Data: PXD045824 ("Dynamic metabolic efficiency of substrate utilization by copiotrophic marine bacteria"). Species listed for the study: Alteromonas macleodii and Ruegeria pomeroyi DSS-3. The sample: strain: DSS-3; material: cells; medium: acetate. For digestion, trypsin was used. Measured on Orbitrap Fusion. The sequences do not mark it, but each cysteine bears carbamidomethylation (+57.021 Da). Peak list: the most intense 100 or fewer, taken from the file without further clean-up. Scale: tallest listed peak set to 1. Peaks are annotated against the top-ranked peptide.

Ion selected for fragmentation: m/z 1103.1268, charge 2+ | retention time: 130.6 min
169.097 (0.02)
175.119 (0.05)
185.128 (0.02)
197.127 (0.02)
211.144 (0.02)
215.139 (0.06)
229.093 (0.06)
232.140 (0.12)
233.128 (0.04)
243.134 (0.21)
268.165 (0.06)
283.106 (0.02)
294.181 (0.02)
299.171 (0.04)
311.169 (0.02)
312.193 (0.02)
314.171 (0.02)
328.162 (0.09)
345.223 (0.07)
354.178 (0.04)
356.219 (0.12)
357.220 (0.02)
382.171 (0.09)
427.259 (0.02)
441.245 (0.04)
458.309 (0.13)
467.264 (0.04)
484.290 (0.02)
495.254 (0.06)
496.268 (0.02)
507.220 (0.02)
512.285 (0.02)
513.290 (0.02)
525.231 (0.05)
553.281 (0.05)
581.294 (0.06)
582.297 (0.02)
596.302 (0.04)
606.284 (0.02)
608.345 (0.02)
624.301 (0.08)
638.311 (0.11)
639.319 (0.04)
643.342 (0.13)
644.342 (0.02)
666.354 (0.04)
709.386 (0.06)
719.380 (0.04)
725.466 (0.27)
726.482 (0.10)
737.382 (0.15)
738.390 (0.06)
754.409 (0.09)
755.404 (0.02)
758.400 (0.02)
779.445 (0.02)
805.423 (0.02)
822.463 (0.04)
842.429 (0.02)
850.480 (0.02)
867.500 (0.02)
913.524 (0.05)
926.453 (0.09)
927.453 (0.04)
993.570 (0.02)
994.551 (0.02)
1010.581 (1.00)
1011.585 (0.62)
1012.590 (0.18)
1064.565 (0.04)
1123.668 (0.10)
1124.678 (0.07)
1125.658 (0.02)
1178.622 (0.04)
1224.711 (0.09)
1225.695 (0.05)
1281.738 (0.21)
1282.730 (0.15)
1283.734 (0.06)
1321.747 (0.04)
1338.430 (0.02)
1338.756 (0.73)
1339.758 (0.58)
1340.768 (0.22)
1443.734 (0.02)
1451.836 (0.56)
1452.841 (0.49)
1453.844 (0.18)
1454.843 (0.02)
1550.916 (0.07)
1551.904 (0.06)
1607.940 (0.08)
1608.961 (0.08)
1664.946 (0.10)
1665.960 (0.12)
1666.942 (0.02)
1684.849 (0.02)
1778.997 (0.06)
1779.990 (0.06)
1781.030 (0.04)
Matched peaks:
- 175.119: y1+
- 232.140: y2+
- 345.223: y3+
- 458.309: y4+
- 725.466: y7+
- 913.524: y9+
- 1010.581: y10+
- 1123.668: y11+
- 1224.711: y12+
- 1281.738: y13+
- 1338.756: y14+
- 1451.836: y15+
- 1550.916: y16+
- 1607.940: y17+
- 1664.946: y18+
- 1778.997: y19+
- 243.134: b2+
- 356.219: b3+
- 427.259: b4+
- 754.409: b8+
- 867.500: b9+
- 1321.747: y14-NH3+
- 581.294: b6-NH3+
- 638.311: b7-NH3+
- 737.382: b8-NH3+
- 1064.565: b12-H2O+
- 215.139: a2+
- 169.097: internal PA
- 185.128: internal LA
- 211.144: internal IP
- 229.093: internal NGG
- 268.165: internal IPG
- 294.181: internal TIP-H2O
- 299.171: internal LAN
- 312.193: internal TIP
- 314.171: internal ELA
- 328.162: internal NGGV
- 553.281: internal PGMPAV
- 357.220: b3+ 13C
- 582.297: b6-NH3+ 13C
- 639.319: b7-NH3+ 13C
- 738.390: b8-NH3+ 13C
- 1011.585: y10+ 13C
- 1012.590: y10+ 13C2
- 1124.678: y11+ 13C
- 1282.730: y13+ 13C
- 1283.734: y13+ 13C2
- 1339.758: y14+ 13C
- 1340.768: y14+ 13C2
- 1452.841: y15+ 13C
- 1453.844: y15+ 13C2
- 1454.843: y15+ 13C3
- 1665.960: y18+ 13C
- 1779.990: y19+ 13C
Best hit: LELANGGVIGGTIPGMPAVLLGR 0.99
Modifications: none
Error: +1.8 ppm
Explained intensity: 82%
Bond coverage: 18 of 22
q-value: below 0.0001
From protein: Penicillin amidase family protein (SPO2078, Q5LRP7)
Observed mass: 2204.239 Da
Order not shown by the fragments: L1-E2, G15-M16, P17-V19